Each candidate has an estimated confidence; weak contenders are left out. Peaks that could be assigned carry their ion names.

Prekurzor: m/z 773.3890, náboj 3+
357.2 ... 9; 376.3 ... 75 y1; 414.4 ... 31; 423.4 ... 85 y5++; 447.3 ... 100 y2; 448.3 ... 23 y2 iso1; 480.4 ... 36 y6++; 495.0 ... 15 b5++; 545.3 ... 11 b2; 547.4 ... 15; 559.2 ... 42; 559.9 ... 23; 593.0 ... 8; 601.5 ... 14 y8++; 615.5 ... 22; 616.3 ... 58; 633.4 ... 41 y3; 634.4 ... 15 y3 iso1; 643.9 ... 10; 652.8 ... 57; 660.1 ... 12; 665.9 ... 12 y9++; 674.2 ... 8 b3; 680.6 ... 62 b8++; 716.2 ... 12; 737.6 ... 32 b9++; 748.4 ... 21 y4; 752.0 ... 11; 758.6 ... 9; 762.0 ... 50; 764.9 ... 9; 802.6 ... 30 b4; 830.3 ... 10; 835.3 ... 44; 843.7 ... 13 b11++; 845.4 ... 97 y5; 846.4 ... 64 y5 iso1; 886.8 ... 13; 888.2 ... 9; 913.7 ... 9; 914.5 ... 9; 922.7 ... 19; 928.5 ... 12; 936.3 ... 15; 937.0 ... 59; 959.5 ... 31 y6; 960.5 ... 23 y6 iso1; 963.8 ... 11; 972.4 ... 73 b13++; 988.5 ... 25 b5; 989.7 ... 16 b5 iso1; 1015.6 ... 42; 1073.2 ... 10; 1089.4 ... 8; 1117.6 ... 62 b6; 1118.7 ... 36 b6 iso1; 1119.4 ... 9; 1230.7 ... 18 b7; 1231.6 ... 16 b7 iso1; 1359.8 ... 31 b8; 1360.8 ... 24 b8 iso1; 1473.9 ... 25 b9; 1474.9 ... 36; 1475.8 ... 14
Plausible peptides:
* (+229.16)-WEEQWELENPDWAK(+229.16): 0.99
Matched intensity: 62% | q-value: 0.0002 | Source protein: Nucleolar GTP-binding protein 1 (PAPYR_7675, A0ABQ8UF03) | Protein's organism: Paratrimastix pyriformis | Order not shown by the fragments: W1-E2

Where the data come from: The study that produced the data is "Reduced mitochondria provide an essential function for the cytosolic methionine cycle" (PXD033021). Source species: Paratrimastix pyriformis. Digest: trypsin. Instrument = Orbitrap Fusion; fragmentation = CID. Low-resolution MS/MS; allow 0.5 m/z on fragment masses.